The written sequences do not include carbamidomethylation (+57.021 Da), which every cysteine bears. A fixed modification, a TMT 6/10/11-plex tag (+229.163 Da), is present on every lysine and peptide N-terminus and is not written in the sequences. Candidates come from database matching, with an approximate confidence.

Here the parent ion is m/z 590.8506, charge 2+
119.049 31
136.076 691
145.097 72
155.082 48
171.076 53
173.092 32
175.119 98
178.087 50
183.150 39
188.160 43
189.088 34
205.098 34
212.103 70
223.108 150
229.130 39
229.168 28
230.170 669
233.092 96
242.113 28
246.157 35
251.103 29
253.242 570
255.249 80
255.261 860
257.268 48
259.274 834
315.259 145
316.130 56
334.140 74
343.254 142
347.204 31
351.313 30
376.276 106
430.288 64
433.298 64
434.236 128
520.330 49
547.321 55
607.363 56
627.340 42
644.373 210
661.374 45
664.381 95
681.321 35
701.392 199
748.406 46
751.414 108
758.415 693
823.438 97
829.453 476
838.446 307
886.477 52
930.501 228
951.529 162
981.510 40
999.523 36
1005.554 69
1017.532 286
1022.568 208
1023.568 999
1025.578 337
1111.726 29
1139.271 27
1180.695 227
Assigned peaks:
230.170 tag ion
315.259 a1
343.254 b1
376.276 y1
430.288 b2
433.298 y2
520.330 y3
607.363 y4
661.374 b5
664.381 y5
748.406 b6
751.414 y6
838.446 y7
1180.695 precursor
Assignment: LSSGSSGK, probable
Molecular formula: C44[13C]8H91N11[15N]2O17 | Calculated mass: 1179.6865 Da | Precursor error: +0.1 ppm | Bond coverage: 7 of 7 | Protein match: Dynein heavy chain, axonemal (MGAL_10B071738, A0A8B6E1I1) | Taxon: Mytilus galloprovincialis | Stretches of unproven order: none

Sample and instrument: Material from Mytilus galloprovincialis was analysed. Recorded for this sample: run type: fraction series; material: gills; mixed conditions: control, solvent control (acetone) and TDCPP 10 µg/L at 7 and 28 days; extract: high pH reversed-phase peptide fraction; fraction: fraction 6. For digestion, trypsin was used. Tandem mass spectra were obtained on LTQ Orbitrap Elite.